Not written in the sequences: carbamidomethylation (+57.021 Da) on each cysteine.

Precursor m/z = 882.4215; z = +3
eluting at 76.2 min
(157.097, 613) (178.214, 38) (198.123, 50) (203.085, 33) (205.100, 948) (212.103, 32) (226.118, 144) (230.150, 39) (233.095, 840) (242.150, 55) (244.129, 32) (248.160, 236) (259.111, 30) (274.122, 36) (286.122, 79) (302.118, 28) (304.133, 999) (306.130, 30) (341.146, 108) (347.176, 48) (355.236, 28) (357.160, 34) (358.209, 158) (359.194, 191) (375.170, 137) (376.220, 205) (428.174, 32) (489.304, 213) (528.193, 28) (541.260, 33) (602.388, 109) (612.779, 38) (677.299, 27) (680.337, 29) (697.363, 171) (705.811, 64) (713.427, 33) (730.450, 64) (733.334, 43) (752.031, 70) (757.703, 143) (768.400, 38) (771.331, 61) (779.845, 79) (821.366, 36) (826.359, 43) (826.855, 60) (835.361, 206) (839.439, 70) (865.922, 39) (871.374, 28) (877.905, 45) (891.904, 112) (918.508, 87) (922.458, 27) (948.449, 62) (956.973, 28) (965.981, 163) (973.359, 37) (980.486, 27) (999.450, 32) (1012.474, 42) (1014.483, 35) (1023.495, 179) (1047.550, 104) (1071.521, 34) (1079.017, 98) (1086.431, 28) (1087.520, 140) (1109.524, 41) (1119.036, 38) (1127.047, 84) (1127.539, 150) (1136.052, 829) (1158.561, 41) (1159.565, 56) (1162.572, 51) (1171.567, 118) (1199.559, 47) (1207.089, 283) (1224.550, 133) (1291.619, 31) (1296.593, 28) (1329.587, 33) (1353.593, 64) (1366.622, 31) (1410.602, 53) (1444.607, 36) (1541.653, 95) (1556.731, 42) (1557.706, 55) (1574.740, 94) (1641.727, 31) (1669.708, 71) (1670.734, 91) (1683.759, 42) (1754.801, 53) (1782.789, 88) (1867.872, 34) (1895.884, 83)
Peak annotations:
m/z 248.16: y2 +TK
m/z 376.22: y3 +Q
m/z 489.30: y4 +L
m/z 602.39: y5 +L
m/z 730.45: y6 +Q
m/z 918.51: y8 +GM
m/z 1047.55: y9 +E
m/z 1162.57: y10 +D
m/z 1291.62: y11 +E
m/z 1574.74: y14 +PGE
m/z 865.92: y15²⁺ +R
m/z 922.46: y16²⁺ +L
m/z 965.98: y17²⁺ +S
m/z 1023.50: y18²⁺ +D
m/z 1087.52: y19²⁺ +Q
m/z 1136.05: y20²⁺ +P
m/z 1171.57: y21²⁺ +A
m/z 1207.09: y22²⁺ +A
m/z 233.10: b2 +TM
m/z 304.13: b3 +A
m/z 375.17: b4 +A
m/z 1071.52: b10
m/z 1199.56: b22²⁺
m/z 230.15: y2-H2O
m/z 358.21: y3-H2O
m/z 359.19: y3-NH3
m/z 1556.73: y14-H2O
m/z 1557.71: y14-NH3
m/z 956.97: y17-H2O²⁺
m/z 1014.48: y18-H2O²⁺
m/z 1079.02: y19-NH3²⁺
m/z 1127.05: y20-H2O²⁺
m/z 1127.54: y20-NH3²⁺
m/z 286.12: b3-H2O
m/z 357.16: b4-H2O
m/z 205.10: a2
m/z 347.18: a4
m/z 198.12: internal PQ-CO
m/z 203.09: internal MA
m/z 226.12: internal PQ
m/z 242.15: internal QL
m/z 274.12: internal MAA
m/z 341.15: internal PQD
m/z 355.24: internal QLL
m/z 428.17: internal PQDS
m/z 528.19: internal PGEED
m/z 541.26: internal PQDSL
m/z 697.36: internal PQDSLR
Match: TMAAPQDSLRPGEEDEGMQLLQTK (secure)
Modified residues: none; Calculated monoisotopic mass: 2644.2473 Da; Mass error: -1.7 ppm; Matched intensity: 69%; Cleavages seen: 18 of 23; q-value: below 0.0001; Protein's organism: Homo sapiens

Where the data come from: Sample species: Homo sapiens. Conditions of this sample: material: retinal pigment epithelium, organelle-enriched fraction; clinical group: early AMD (Minnesota Grading System stage 2). The proteins had been digested by trypsin. The instrument used was Orbitrap Fusion Lumos.